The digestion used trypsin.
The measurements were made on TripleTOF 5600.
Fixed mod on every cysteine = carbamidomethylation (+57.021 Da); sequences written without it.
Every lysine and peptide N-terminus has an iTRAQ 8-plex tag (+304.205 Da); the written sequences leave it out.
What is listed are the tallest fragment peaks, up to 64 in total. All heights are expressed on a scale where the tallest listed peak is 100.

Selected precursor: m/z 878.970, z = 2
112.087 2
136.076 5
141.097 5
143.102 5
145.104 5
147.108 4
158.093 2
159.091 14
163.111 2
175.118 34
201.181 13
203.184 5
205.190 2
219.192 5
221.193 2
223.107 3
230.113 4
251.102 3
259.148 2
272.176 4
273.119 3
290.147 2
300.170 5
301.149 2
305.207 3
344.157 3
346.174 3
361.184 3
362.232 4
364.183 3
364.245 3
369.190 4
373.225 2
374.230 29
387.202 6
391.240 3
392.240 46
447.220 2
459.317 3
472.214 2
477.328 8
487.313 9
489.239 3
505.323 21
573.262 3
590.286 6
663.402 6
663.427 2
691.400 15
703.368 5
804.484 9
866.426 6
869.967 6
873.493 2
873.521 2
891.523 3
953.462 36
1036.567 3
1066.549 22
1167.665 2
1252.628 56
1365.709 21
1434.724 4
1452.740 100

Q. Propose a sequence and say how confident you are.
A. SIWISYLTQADR 99%

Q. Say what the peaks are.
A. immonium R-NH3 (112.087), immonium Y (136.076), y1-NH3 (158.093), immonium W (159.091), y1 (175.118), int(SY-CO) (223.107), int(TQ) (230.113), int(SY) (251.102), int(IW-CO) (272.176), y2-NH3 (273.119), y2 (290.147), int(IW) (300.170), int(TQA) (301.149), y3-NH3 (344.157), int(ISY-H2O) (346.174), y3 (361.184), int(ISY) (364.183), a1 (364.245), int(WIS-H2O) (369.190), int(WIS) (387.202), b1 (392.240), y4-NH3 (472.214), a2 (477.328), b2-H2O (487.313), y4 (489.239), b2 (505.323), y5-NH3 (573.262), y5 (590.286), a3 (663.402), b3 (691.400), y6 (703.368), b4 (804.484), y7 (866.426), prec-H2O^2 (869.967), b5-H2O (873.521), b5 (891.523), y8 (953.462), b6-H2O (1036.567), y9 (1066.549), b7 (1167.665), y10 (1252.628), y11 (1365.709)

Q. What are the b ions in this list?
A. b1, b2, b3, b4, b5 and b7.

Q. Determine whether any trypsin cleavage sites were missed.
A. No missed sites.

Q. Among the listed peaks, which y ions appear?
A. y1, y2, y3, y4, y5, y6, y7, y8, y9, y10 and y11.